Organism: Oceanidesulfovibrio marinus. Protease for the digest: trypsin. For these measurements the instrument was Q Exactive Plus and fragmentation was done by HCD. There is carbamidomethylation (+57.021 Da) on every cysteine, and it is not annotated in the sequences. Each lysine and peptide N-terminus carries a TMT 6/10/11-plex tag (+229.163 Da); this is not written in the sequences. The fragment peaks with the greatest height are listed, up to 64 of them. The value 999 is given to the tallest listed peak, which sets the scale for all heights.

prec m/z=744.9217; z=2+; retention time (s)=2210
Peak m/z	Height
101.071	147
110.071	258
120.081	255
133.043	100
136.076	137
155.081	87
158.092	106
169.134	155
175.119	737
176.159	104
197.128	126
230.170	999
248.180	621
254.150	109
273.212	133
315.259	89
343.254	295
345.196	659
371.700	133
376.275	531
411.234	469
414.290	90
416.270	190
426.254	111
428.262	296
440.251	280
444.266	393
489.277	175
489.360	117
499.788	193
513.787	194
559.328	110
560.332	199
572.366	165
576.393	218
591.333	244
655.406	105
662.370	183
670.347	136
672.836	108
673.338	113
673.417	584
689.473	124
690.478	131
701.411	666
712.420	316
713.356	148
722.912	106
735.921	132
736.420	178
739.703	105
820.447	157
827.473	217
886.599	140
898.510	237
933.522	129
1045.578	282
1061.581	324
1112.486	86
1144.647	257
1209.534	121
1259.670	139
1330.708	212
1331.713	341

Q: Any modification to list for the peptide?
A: The answer is no.

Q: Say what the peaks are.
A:
175.119,y1
428.262,y4
827.473,y8
898.510,y9
1045.578,y10
1144.647,y11
345.196,b1
444.266,b2
591.333,b3
662.370,b4
820.447,b6
933.522,b7
1061.581,b8
158.092,y1-NH3
411.234,y4-NH3
426.254,b2-H2O
416.270,a2
735.921,precursor-H2O^2
254.150,PGV internal
440.251,TLQP internal
101.071,immonium Q
120.081,immonium F
230.170,intact tag
736.420,precursor-H2O^2 iso1

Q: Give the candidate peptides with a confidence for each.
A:
1. DVFAGTLQPGVR [near certain, 99%]

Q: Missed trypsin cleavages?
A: None present.

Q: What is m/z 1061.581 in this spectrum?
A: The m/z 1061.581 peak is b8, meaning the first 8 residues (DVFAGTLQ), charge 1+.